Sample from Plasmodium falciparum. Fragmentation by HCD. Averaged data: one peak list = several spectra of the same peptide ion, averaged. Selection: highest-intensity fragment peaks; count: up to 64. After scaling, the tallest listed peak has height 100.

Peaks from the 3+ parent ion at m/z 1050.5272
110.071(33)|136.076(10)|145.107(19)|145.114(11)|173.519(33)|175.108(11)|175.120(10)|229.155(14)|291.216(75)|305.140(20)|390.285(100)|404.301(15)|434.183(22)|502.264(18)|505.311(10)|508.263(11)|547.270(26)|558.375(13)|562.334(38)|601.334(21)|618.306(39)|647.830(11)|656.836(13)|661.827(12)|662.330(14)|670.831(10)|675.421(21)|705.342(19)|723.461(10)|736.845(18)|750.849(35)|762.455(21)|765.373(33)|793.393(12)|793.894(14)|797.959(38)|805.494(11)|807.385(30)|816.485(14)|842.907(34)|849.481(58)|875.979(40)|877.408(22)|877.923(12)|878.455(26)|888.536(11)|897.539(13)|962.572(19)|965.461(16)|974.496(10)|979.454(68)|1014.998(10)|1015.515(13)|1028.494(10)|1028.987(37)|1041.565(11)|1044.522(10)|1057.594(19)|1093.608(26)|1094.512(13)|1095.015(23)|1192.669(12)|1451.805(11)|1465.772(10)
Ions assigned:
291.216 → y1 +K(+144.10)
390.285 → y2 +V
505.311 → y3 +D
562.334 → y4 +G
675.421 → y5 +L
762.455 → y6 +S
849.481 → y7 +S
962.572 → y8 +I
1093.608 → y9 +M
1192.669 → y10 +V
1465.772 → y13 +SGE
305.140 → b1 +(+144.10)-C(+57.02)
434.183 → b2 +E
547.270 → b3 +L
618.306 → b4 +A
765.373 → b5 +F
878.455 → b6 +L
1015.515 → b7 +H
508.263 → b7(2+)
670.831 → b10(2+) +TSH
750.849 → b11(2+) +C(+57.02)
807.385 → b12(2+) +L
842.907 → b13(2+) +A
979.454 → b16(2+) +SGE
1028.987 → b17(2+) +V
1094.512 → b18(2+) +M
661.827 → b10-H2O(2+)
1044.522 → p-H2O(3+)
110.071 → H immonium
145.107 → whole tag
662.330 → b10-H2O(2+) M+1
1095.015 → b18(2+) M+1
Likeliest peptide: (+144.10)-C(+57.02)ELAFLHTSHC(+57.02)LASGEVMISSLGDVK(+144.10) (near certain)
Modifications: an iTRAQ 4-plex tag on the N-terminus, carbamidomethylation on C1, carbamidomethylation on C11 and an iTRAQ 4-plex tag on K26; Elemental formula: C130[13C]6H221N35[15N]2O42S3; Calculated mass: 3148.5599 Da; Backbone bonds with an ion: 21 of 25; Stretches of unproven order: T8-H10, S14-E16